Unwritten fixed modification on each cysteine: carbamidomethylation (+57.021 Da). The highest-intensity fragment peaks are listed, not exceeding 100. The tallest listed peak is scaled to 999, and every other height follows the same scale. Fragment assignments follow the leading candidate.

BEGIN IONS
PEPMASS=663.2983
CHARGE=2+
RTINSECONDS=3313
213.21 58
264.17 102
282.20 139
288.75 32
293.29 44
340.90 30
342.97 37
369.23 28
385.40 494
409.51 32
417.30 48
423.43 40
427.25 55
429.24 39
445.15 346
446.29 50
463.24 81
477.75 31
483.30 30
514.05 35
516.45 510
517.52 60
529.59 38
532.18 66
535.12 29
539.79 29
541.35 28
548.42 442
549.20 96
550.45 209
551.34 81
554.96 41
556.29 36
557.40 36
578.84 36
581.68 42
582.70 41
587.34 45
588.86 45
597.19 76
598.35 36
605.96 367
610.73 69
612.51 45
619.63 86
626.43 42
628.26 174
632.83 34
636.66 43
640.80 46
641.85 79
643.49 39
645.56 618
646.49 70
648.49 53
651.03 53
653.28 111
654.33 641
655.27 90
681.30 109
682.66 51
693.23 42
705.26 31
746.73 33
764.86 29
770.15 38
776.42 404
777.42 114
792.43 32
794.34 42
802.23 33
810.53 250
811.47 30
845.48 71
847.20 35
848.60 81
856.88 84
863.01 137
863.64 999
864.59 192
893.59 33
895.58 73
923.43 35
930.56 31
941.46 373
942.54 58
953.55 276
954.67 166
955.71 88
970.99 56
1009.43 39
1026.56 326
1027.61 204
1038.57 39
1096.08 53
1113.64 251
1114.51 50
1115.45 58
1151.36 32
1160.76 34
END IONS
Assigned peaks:
385.40 → y3
516.45 → y4
645.56 → y5
776.42 → y6
863.64 → y7
1026.56 → y8
1113.64 → y9
605.96 → y10^2
213.21 → b2
463.24 → b4
550.45 → b5
681.30 → b6
810.53 → b7
941.46 → b8
1038.57 → b9
845.48 → y7-18
282.20 → b3-18
445.15 → b4-18
792.43 → b7-18
923.43 → b8-18
654.33 → parent-18^2
446.29 → b4-18 13C
517.52 → y4 13C
551.34 → b5 13C
646.49 → y5 13C
777.42 → y6 13C
811.47 → b7 13C
864.59 → y7 13C
942.54 → b8 13C
1027.61 → y8 13C
1114.51 → y9 13C
Likeliest peptide: DPSYSMEMPIR (very high)
Formula: C56H88N14O19S2
Monoisotopic mass: 1324.5792 Da
Error: +2.2 ppm
Explained intensity: 63%
Cleavages seen: 9 of 10
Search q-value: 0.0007
From protein: Trafficking protein particle complex subunit 23 (TRS23, Q03784)
Position in protein: 193-203
Protein's organism: Saccharomyces cerevisiae
Precursor neutral mass: 1324.582 Da
Order not fixed by the main ion series: I10-R11

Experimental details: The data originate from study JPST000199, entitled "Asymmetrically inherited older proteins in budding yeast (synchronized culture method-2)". Taxonomy: Saccharomyces cerevisiae. Experimental condition: run type: fraction series; material: daughter cells; time: one synchronized cell cycle from virgin G1 cells; fraction: 2. Enzymatic digestion was performed using trypsin. Instrument = LTQ Orbitrap. The fragment scans are low resolution (about ±0.5 m/z).